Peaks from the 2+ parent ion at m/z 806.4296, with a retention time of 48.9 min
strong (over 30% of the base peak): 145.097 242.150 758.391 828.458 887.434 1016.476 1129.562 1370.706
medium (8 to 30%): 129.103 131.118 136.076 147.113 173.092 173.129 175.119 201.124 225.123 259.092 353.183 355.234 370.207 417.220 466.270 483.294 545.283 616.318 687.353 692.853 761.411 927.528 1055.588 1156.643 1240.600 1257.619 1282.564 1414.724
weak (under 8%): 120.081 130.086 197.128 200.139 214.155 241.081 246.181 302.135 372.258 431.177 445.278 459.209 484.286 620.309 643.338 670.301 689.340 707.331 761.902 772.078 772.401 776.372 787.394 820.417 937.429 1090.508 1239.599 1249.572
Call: LQLQLEEAAAQNQR, probability 99%
Formula: C67H114N22O24; Calculated mass: 1610.8376 Da; Precursor error: +4.3 ppm; Matched intensity: 53%; Backbone bonds with an ion: 11 of 13
Ion assignments: {"y1": 175.12, "a2": 214.16, "b2-NH3": 225.12, "EE-H2O internal": 241.08, "b2": 242.15, "EE internal": 259.09, "b3": 355.23, "QLQ internal": 370.21, "y3": 417.22, "b4-NH3": 466.27, "b4": 483.29, "y4": 545.28, "y5": 616.32, "y11-H2O++": 620.31, "y6": 687.35, "y7": 758.39, "y8": 887.43, "y9": 1016.48, "y10": 1129.56, "y11-H2O": 1239.60, "y11-NH3": 1240.60, "y11": 1257.62, "y12": 1370.71}

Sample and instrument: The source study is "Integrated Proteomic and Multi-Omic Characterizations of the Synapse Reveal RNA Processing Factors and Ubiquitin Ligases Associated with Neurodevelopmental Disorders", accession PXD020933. Species listed for the study: Homo sapiens and Mus musculus. Sample details: strain: hiPSC-derived induced neurons; material: induced neurons; time: 3 weeks; extract: postsynaptic density fraction. The peptides come from proteins digested with trypsin. Precursors were fragmented using HCD; instrument: Q Exactive.